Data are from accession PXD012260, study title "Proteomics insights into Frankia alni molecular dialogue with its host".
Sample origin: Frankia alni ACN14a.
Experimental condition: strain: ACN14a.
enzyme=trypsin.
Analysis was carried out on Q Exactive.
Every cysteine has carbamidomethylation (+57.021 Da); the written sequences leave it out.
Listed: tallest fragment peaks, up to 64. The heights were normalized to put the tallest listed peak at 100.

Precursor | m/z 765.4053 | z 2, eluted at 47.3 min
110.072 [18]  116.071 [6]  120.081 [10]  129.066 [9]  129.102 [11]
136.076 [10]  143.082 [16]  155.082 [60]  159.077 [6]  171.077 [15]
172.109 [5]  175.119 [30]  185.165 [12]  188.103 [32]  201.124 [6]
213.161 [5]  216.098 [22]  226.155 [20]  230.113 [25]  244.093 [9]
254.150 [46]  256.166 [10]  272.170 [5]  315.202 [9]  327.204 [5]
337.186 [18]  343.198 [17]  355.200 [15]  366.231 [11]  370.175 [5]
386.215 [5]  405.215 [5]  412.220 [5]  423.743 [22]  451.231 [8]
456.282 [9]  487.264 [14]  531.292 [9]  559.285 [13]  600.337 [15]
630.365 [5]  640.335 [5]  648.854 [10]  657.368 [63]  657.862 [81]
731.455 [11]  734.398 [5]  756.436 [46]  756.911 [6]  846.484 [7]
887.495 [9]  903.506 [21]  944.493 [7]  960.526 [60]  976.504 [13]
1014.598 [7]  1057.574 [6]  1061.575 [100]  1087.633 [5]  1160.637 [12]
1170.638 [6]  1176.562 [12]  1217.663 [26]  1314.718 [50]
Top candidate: NTPGVTGFVGLTNRP [99%]
PTMs: none
Formula: C67H108N20O21
Calculated monoisotopic mass: 1528.7998 Da
Precursor mass error: -2.4 ppm
Intensity explained: 65%
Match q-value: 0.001
Protein's organism: Frankia alni
Precursor neutral mass: 1528.796 Da
Order not shown by the fragments: N1-T2, G10-L11
Peak annotations: y1 116.07, imm(F) 120.08, int(PG) 155.08, int(TG) 159.08, a2 188.10, int(VT) 201.12, b2 216.10, int(PGV) 254.15, y2 272.17, int(TPGV) 355.20, b4 370.18, y3 386.22, int(VTGF) 405.22, int(PGVTG) 412.22, b5-H2O 451.23, y4 487.26, y10^2+ 531.29, int(PGVTGF) 559.29, y13-H2O^2+ 648.85, y6 657.37, y13^2+ 657.86, y7 756.44, y8 903.51, y9 960.53, y10 1061.58, y11 1160.64, y12 1217.66, y13 1314.72